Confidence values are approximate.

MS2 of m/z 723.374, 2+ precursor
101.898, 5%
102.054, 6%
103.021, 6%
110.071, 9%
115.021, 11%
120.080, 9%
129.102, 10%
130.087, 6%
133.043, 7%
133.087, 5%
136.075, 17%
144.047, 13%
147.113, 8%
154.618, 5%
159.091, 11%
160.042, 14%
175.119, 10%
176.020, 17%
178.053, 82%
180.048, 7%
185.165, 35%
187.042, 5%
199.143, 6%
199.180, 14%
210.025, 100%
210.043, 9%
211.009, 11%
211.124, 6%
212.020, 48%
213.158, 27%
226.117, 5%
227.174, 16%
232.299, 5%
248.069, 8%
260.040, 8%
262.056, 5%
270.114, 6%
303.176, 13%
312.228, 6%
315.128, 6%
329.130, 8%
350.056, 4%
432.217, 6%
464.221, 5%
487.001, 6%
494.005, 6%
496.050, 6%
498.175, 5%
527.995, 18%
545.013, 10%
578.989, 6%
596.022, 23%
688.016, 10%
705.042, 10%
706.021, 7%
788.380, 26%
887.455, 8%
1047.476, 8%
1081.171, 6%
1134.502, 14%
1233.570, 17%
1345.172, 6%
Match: IVVSC[Carbamidomethyl]VNEIEQR (99%)
PTMs: carbamidomethylation on C5
Backbone bonds with an ion: 8 of 11
Protein match: Rac GTPase-activating protein 1 (Racgap1, Q9WVM1)
Protein's organism: Mus musculus
Peptide ends: one end was not made by the enzyme
Residues whose order the peaks leave open: I1-V2, N7-I9
Labelled peaks: Imm-E at 102.05 | Imm-C(cam) at 133.04 | y1 at 175.12 | a2 at 185.17 | b2 at 213.16 | y2 at 303.18 | b3 at 312.23 | y3 at 432.22 | y6 at 788.38 | y7 at 887.46 | y8 at 1047.48 | y9 at 1134.50 | y10 at 1233.57

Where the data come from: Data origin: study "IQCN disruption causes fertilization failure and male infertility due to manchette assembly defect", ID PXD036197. The origin of the sample is Mus musculus. Protease for the digest: trypsin. The instrument used was Q Exactive HF. Fragment peaks have been charge-reduced to 1+ wherever their charge could be determined.